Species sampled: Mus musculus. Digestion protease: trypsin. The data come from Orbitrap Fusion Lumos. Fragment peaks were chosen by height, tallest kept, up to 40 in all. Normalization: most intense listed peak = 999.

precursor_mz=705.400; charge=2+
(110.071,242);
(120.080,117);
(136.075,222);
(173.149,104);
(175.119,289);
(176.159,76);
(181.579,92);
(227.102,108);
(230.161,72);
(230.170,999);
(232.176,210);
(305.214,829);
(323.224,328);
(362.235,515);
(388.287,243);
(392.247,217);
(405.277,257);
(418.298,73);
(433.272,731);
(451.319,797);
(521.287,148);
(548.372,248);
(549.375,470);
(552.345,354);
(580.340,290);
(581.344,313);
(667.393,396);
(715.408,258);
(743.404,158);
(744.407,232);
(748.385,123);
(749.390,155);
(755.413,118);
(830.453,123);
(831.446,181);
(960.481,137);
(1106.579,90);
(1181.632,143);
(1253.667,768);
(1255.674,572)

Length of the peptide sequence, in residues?
Peptide length = 7 residues.

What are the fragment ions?
451.319: y1, 667.393: y3, 830.453: y4, 362.235: b1, 433.272: b2, 580.340: b3, 743.404: b4, 405.277: a2, 552.345: a3, 715.408: a4, 120.080: imm F, 136.075: imm Y, 305.214: tag ion

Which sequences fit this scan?
[+304.2071]-GAFYSEK[+304.2071]
Match confidence: 95%

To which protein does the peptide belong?
Acid sphingomyelinase-like phosphodiesterase 3b (Smpdl3b, P58242), residues 173 to 179.

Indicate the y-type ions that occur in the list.
y1, y3 and y4.

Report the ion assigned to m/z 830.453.
mz=830.453; ion=y4; description=the last 4 residues (YSEK), charge 1+